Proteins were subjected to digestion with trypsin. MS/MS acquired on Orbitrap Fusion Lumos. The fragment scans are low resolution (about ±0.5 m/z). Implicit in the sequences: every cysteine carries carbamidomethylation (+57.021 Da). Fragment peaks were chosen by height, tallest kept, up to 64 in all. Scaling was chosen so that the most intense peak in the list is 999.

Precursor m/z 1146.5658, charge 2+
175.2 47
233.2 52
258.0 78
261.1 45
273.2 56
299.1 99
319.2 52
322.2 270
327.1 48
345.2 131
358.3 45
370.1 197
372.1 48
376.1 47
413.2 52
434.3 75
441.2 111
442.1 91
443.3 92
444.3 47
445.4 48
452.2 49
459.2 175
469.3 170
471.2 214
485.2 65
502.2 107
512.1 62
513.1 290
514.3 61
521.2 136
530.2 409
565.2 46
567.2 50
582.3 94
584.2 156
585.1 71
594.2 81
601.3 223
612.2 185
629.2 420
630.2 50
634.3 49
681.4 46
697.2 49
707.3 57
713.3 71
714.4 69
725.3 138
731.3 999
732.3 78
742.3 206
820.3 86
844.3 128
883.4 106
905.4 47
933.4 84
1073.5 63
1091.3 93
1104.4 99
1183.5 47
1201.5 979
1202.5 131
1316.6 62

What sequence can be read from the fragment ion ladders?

The precursor's neutral mass is 2291.117 Da, given m/z 1146.5658 and charge 2+.

Series: y; read from: C-terminus; start: water plus a proton (19.018):
y ion 319.2: +300.2 = a gap consistent with H + Y, or N + W
y ion 434.3: +115.1 = D
y ion 521.2: +86.9 = S
y ion 634.3: +113.1 = L/I
y ion 731.3: +97.0 = P
y ion 844.3: +113.0 = L/I
y ion 1104.4: +260.1 = a gap consistent with E + M, or F + L/I, or L/I + M(+15.99), or P + Y
y ion 1201.5: +97.1 = P
y ion 1316.6: +115.1 = D
Interval from the last y ion to the full peptide (MH+): 975.5 = a gap that this step does not resolve

In the b series, reading runs from the N-terminus and begins at a proton (1.007):
b2 258.0: +257.0 = a gap consistent with A + W, or C(+57.02) + P, or E + K/Q, or R + T
b3 345.2: +87.2 = S
b4 459.2: +114.0 = N
b5 530.2: +71.0 = A
b6 629.2: +99.0 = V
b7 742.3: +113.1 = L/I
b8 905.4: +163.1 = Y
b ion 1091.3: +185.9 = a gap consistent with W, or A + D, or E + G, or S + V

Joining the ladders at b 905.4 and y 1316.6: 71.1 = A

So far the sequence reads {257.0}SNAVLYADP{260.1}LPLSD{300.2}, with masses in place of the unread parts. Read L as L or I.

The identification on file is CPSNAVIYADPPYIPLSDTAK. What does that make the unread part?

257.0: C[+57.0215]P, 257.083 by calculation
260.1: PY, 260.116 by calculation
300.2: TAK, 300.180 by calculation
Total: 2291.114 Da calculated, 2291.117 Da from the precursor.

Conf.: 0.99
Ions assigned:
* 319.2 = y3 +TAK
* 434.3 = y4 +D
* 521.2 = y5 +S
* 634.3 = y6 +L
* 731.3 = y7 +P
* 844.3 = y8 +I
* 1104.4 = y10 +PY
* 1201.5 = y11 +P
* 1316.6 = y12 +D
* 258.0 = b2 +CP
* 345.2 = b3 +S
* 459.2 = b4 +N
* 530.2 = b5 +A
* 629.2 = b6 +V
* 742.3 = b7 +I
* 905.4 = b8 +Y
* 1091.3 = b10 +AD
* 713.3 = y7-H2O
* 1183.5 = y11-H2O
* 327.1 = b3-H2O
* 441.2 = b4-H2O
* 512.1 = b5-H2O
* 513.1 = b5-NH3
* 612.2 = b6-NH3
* 725.3 = b7-NH3
* 1073.5 = b10-H2O
* 502.2 = a5
* 601.3 = a6 or y11++
* 514.3 = b5-NH3 isotope
* 630.2 = b6 isotope
* 732.3 = y7 isotope
* 1202.5 = y11 isotope